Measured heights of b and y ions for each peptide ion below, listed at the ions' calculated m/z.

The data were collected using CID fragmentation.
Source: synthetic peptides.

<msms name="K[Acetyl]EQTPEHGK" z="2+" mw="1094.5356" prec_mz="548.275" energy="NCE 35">
<masses>204.134 300.155 341.193 378.182 428.214 463.222 470.236 475.222 529.262 567.289 668.336 755.357 796.395 892.416 925.437 949.437</masses>
<heights>11 58 27 2 34 5 49 4 76 100 39 18 60 33 10 10</heights>
<assignment>"y2+" "b2+" "y3+" "b6++" "b3+" "y8++" "y4+" "b8++" "b4+" "y5+" "y6+" "b6+" "y7+" "b7+" "y8+" "b8+"</assignment>
</msms>

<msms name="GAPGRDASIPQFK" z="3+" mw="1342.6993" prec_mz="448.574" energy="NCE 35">
<masses>413.214 519.293 559.801 608.328</masses>
<heights>50 36 7 100</heights>
<assignment>"b9++" "y4+" "y10++" "y11++"</assignment>
</msms>

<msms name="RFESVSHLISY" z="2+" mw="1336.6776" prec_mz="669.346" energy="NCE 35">
<masses>269.113 382.197 422.209 433.219 478.751 495.281 520.251 535.293 578.809 591.295 619.320 632.340 706.352 719.372 843.411 956.495 1069.579</masses>
<heights>6 2 53 3 100 1 2 51 28 1 9 3 12 3 21 22 3</heights>
<assignment>"y2+" "y3+" "b7++" "b3+" "b8++" "y4+" "b4+" "b9++" "b10++" "y10++" "b5+" "y5+" "b6+" "y6+" "b7+" "b8+" "b9+"</assignment>
</msms>